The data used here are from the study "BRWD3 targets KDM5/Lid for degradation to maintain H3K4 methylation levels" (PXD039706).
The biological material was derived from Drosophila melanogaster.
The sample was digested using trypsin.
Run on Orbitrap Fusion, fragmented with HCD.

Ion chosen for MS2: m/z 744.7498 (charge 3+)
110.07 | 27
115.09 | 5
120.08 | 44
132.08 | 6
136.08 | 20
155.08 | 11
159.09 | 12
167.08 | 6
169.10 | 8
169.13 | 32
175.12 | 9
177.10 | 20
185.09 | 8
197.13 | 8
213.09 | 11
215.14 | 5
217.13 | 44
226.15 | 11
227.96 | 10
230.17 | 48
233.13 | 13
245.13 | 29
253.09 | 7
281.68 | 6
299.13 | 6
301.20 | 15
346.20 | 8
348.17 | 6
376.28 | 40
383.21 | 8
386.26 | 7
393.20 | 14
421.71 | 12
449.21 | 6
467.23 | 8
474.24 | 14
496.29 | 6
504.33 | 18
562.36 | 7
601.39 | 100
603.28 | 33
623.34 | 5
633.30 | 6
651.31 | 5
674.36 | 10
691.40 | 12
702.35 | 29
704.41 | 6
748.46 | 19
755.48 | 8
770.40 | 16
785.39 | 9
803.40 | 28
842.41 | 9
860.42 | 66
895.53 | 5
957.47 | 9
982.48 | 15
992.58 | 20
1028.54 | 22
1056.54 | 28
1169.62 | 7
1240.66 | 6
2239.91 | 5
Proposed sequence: [TMT6plex]-EDEVTGPVIAPFFPQK[TMT6plex]
Estimated confidence: 99%
Runners-up: none found
Formula: C99[13C]8H164N20[15N]2O29; Calculated mass: 2231.2244 Da; Error: +1.4 ppm; Explained intensity: 67%; Bonds covered: 14 of 15; Source protein: U5 small nuclear ribonucleoprotein 200 kDa helicase (Brr2, Q9VUV9); Protein positions: 2048-2063; Taxon: Drosophila melanogaster; Neutral mass: 2231.228 Da
Fragment assignments:
m/z 376.28: y1
m/z 504.33: y2
m/z 601.39: y3
m/z 301.20: y3^2+
m/z 748.46: y4
m/z 895.53: y5
m/z 992.58: y6
m/z 474.24: b2
m/z 603.28: b3
m/z 702.35: b4
m/z 803.40: b5
m/z 860.42: b6
m/z 957.47: b7
m/z 1056.54: b8
m/z 1169.62: b9
m/z 1240.66: b10
m/z 785.39: b5-H2O
m/z 842.41: b6-H2O
m/z 674.36: a4
m/z 1028.54: a8
m/z 155.08: internal GP
m/z 169.10: internal AP
m/z 169.13: internal PV-CO
m/z 197.13: internal PV
m/z 217.13: internal PF-CO
m/z 245.13: internal PF
m/z 120.08: imm(F)
m/z 230.17: tag ion